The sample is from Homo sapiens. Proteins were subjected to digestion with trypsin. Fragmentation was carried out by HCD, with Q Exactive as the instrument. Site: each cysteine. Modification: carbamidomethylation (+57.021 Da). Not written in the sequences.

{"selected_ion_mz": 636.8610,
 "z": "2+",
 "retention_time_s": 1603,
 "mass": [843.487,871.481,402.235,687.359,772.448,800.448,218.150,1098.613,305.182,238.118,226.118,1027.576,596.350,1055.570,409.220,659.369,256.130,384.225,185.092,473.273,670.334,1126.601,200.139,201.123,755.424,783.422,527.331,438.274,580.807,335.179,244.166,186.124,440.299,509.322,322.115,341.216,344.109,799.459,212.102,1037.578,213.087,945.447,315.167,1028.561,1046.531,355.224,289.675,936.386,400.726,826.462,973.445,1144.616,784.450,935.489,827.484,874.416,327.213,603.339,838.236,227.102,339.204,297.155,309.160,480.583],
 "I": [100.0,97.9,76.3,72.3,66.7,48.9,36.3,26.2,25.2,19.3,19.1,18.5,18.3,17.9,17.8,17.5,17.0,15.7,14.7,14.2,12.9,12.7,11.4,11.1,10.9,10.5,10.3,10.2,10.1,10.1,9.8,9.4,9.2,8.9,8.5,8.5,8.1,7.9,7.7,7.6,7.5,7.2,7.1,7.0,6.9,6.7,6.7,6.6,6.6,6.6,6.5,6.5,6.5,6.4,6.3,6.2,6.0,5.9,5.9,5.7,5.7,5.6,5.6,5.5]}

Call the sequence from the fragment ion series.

Converting the precursor at m/z 636.8610 (2+) to neutral mass gives 1271.707 Da.

y series, read from the C-terminus, starting from water plus a proton (19.018):
y2 218.150: +199.132 = a gap (could be A + K, in either order)
y3 305.182: +87.032 = S
y4 402.235: +97.053 = P
y5 473.273: +71.038 = A
Going from the last y ion to the whole peptide (MH+): 799.44 = an unresolved gap

b ions read from the N-terminal end; the starting point is a proton (1.007):
b ion 327.213: +326.206 = an unresolved gap
b ion 440.299: +113.086 = L/I
b ion 527.331: +87.032 = S
b ion 687.359: +160.028 = C(+57.02)
b ion 800.448: +113.089 = L/I
b ion 871.481: +71.033 = A
b ion 1055.570: +184.089 = a gap (could be P + S, in either order)
b ion 1126.601: +71.031 = A
The last b ion falls 128.10 short of MH+ minus water, which corresponds to K

Result: [326.206 Da]LSCLAPSAK, incomplete where a mass is shown. Mass does not tell L from I, so L stands for either.

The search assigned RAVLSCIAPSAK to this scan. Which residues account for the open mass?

The gap of 326.206 is RAV, calculated 326.207.
Total: 1271.702 Da calculated, 1271.707 Da from the precursor.

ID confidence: 99%
Ion assignments: [(185.092, "int(PS)"), (200.139, "y2-H2O"), (201.123, "y2-NH3"), (218.150, "y2"), (238.118, "int(APS-H2O)"), (256.130, "int(APS)"), (305.182, "y3"), (327.213, "b3"), (335.179, "b6-H2O++"), (384.225, "y4-H2O"), (400.726, "b7++"), (402.235, "y4"), (440.299, "b4"), (473.273, "y5"), (509.322, "b5-H2O"), (527.331, "b5"), (659.369, "a6"), (670.334, "b6-NH3"), (687.359, "b6"), (772.448, "a7"), (783.422, "b7-NH3"), (800.448, "b7"), (843.487, "a8"), (871.481, "b8"), (1027.576, "a10"), (1055.570, "b10"), (1098.613, "a11"), (1126.601, "b11")]